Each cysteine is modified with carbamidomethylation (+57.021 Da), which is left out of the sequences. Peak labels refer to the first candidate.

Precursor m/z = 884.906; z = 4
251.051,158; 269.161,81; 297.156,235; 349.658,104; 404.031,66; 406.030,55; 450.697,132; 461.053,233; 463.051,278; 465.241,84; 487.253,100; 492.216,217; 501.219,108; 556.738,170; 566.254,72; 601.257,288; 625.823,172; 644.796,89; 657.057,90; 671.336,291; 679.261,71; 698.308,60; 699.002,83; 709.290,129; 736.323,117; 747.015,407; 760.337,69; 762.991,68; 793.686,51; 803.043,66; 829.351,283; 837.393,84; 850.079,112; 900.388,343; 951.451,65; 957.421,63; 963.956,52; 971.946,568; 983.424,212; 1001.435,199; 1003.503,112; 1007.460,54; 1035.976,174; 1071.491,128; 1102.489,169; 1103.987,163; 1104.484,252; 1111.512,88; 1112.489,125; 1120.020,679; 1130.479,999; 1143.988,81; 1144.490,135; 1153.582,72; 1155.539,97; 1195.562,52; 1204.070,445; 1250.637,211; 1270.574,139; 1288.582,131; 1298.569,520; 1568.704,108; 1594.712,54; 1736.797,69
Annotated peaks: no assignments
Peptide matches: none found
Neutral mass: 3535.595 Da

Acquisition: Species listed for the study: Homo sapiens and Mus musculus. The digesting enzyme was trypsin. The data come from Q Exactive.